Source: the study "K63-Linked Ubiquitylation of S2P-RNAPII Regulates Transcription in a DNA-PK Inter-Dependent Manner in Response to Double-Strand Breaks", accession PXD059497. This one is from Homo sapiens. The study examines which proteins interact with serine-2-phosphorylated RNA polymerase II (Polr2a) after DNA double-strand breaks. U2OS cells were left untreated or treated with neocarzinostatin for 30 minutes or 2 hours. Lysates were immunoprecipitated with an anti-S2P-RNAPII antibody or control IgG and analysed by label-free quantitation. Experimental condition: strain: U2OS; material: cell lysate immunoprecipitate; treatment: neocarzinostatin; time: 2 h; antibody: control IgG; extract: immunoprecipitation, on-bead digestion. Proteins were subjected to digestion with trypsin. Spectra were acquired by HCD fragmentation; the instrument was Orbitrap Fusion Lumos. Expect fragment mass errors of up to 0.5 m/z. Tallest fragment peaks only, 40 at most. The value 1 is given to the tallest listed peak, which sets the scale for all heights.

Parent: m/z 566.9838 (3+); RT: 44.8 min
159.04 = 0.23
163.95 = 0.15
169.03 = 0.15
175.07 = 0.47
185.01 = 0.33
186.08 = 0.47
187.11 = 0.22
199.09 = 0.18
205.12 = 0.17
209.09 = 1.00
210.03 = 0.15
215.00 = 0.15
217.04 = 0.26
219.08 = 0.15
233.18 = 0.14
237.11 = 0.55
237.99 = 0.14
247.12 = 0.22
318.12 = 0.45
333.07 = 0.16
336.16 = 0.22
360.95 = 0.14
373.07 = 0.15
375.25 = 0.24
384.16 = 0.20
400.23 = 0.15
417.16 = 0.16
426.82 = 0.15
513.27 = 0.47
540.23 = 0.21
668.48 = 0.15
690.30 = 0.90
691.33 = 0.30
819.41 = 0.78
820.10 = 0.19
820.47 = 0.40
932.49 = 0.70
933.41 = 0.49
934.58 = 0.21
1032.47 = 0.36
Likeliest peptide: HVVFGKVLEGMEVVR - 99%
Modified residues: none | Formula: C77H127N21O20S | Monoisotopic mass: 1697.9287 Da | Mass error: +0.5 ppm | Explained intensity: 59% | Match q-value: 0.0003 | From protein: Peptidyl-prolyl cis-trans isomerase B (PPIB, P23284) | Organism: Homo sapiens
What each peak is: 169.03: b3²⁺ | 175.07: y1 | 209.09: a2 | 219.08: b2-H2O | 237.11: b2 | 318.12: b3-H2O | 336.16: b3 | 373.07: y3 | 375.25: b7-H2O²⁺ | 384.16: b7²⁺ | 400.23: b11³⁺ or y11-H2O³⁺ | 540.23: b5 | 668.48: b6 | 690.30: y6 | 691.33: y6 iso1 | 819.41: y7 | 932.49: y8 | 933.41: y8 iso1